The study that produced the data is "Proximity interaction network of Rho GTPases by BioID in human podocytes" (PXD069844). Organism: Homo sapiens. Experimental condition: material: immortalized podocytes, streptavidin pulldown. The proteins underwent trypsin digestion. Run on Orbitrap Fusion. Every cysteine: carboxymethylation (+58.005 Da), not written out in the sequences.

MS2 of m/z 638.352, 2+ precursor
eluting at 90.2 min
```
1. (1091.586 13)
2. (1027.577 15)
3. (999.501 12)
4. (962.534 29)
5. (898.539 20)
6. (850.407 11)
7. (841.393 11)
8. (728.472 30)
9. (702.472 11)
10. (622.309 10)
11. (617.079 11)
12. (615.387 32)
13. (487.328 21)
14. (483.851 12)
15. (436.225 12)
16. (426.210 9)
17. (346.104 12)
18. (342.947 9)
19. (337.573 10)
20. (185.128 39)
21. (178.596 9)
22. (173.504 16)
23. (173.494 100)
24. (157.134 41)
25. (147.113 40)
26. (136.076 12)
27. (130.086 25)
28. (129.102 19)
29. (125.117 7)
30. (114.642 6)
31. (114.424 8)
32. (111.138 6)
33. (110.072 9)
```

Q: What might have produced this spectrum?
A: LAESM[Oxidation]IQNLIK - confident

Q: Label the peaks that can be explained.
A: 129.102 (y_1-H2O+), 130.086 (y_1-NH3+), 147.113 (y_1+), 157.134 (a_2+), 185.128 (b_2+), 487.328 (y_4+), 615.387 (y_5+), 728.472 (y_6+), 898.539 (y_8-CH4SO+), 962.534 (y_8+), 1091.586 (y_9+)

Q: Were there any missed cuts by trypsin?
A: No missed cleavages.